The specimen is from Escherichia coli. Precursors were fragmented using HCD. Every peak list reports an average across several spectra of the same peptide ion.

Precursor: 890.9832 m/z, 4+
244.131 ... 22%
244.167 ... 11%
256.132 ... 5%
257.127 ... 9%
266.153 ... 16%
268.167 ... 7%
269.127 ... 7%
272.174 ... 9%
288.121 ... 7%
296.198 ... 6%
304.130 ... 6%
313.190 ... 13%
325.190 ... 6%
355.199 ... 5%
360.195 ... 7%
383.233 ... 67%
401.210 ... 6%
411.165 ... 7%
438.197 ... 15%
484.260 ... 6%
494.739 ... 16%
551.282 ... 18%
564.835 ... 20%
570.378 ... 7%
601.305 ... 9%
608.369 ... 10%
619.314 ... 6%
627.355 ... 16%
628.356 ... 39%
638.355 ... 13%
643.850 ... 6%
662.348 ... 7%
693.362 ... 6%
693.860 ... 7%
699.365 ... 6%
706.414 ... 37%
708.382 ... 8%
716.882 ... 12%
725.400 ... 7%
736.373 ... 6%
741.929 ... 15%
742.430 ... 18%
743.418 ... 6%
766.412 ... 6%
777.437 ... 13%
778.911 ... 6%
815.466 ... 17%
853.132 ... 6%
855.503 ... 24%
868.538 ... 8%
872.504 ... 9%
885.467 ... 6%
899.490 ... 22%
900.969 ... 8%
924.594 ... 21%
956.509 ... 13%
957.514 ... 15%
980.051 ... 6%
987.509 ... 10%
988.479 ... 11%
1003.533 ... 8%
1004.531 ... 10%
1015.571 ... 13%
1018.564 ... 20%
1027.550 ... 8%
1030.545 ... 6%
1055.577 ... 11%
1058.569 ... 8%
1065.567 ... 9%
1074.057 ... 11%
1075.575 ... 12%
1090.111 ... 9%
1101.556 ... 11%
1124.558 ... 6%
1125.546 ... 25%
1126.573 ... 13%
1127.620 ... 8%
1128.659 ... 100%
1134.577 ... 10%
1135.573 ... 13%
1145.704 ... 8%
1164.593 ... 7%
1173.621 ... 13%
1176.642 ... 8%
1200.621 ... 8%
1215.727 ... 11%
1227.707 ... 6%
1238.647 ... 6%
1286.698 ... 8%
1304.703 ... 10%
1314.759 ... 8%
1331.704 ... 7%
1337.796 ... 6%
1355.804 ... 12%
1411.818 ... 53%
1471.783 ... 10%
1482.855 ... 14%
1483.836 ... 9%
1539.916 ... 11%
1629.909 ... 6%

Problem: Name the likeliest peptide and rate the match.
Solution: KSLIDNALYGTQQVADTLFAPSVPYANLGLKPR
How sure: firm, 99%

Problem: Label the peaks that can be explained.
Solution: 1128.659 y10, 1411.818 y13, 706.414 y13 2+, 855.503 b8, 1018.564 b9, 564.835 y10 2+, 742.430 y14 2+ iso1, 815.466 y15 2+, 741.929 y14 2+, 957.514 b18-H2O 2+, 1482.855 y14, 1015.571 y19 2+, 716.882 b13 2+, 1075.575 b10, 1304.703 b12, 1483.836 y14 iso1, 272.174 y2, 257.127 internal QQ, 868.538 y8, 1286.698 b12-H2O, 1314.759 y12, 1176.642 b11, 1058.569 b10-NH3, 900.969 b17-H2O 2+, 725.400 b7-NH3, 288.121 internal ADT, 360.195 internal VPY, 570.378 y5, 1629.909 y15, 980.051 y18 2+, 766.412 b14 2+, 643.850 b12-H2O 2+, 401.210 internal ADTL, 355.199 internal APSV, 256.132 internal APS

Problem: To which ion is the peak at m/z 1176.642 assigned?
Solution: Peak m/z 1176.642 -> b11: the first 11 residues (KSLIDNALYGT), charge 1+.

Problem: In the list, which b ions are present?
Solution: b8, b9, b10, b11, b12, b13 and b14.